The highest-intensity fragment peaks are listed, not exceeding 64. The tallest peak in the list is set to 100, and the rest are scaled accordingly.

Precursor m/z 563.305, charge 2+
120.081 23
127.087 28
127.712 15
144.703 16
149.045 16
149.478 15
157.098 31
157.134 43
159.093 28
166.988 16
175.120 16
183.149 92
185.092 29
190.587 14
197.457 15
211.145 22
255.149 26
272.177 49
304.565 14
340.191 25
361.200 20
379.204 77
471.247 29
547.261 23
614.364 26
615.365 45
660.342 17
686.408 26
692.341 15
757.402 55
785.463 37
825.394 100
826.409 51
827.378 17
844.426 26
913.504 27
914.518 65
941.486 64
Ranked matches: {"ALPSPLGEWR": "99%"}
Intensity explained: 32% | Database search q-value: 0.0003 | Organism: Aspergillus oryzae | Observed mass: 1124.595 Da | Residues whose order the peaks leave open: A1-L2, G7-E8
What each peak is:
| m/z | ion |
|---|---|
| 157.134 | a2 |
| 159.093 | W immonium |
| 175.120 | y1 |
| 361.200 | y2 |
| 379.204 | y6^2 |
| 471.247 | y8^2 |
| 547.261 | y4 |
| 660.342 | y5 |
| 757.402 | y6 |
| 844.426 | y7 |
| 941.486 | y8 |

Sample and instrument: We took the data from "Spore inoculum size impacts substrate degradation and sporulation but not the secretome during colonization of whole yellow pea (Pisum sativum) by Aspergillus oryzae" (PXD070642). Species listed for the study: Lathyrus oleraceus and Aspergillus oryzae RIB40. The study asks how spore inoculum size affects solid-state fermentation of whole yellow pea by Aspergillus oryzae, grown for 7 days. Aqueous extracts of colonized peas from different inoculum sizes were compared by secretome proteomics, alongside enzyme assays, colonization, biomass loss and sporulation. Recorded for this sample: material: aqueous extract of colonized pea; time: 7 days; medium: whole yellow pea (solid-state fermentation). The proteins were cleaved with trypsin. MS/MS acquired on Orbitrap Exploris 480.